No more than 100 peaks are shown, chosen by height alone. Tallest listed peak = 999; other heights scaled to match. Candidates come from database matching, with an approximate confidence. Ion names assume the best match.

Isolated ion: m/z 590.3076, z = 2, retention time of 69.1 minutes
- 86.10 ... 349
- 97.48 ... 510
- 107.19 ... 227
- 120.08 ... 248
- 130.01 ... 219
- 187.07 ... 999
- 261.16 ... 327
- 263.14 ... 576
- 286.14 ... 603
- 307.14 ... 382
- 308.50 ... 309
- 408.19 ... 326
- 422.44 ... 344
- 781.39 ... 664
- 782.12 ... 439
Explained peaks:
187.07 b2
781.39 y6
286.14 b3
307.14 y2
86.10 imm(L/I)
261.16 int. IF
120.08 imm(F)
Best hit: DAVIFLVDC(cam)K - strong
Precursor mass error: +0.1 ppm; Intensity explained: 55%; Backbone bonds with an ion: 4 of 9; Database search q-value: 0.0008; Measured neutral mass: 1178.601 Da

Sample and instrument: Biological source: Paramecium tetraurelia. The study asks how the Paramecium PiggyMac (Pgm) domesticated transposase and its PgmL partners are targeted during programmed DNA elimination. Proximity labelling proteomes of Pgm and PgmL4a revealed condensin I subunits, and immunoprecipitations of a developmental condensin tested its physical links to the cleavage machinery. enzyme=trypsin. The data come from timsTOF Pro 2.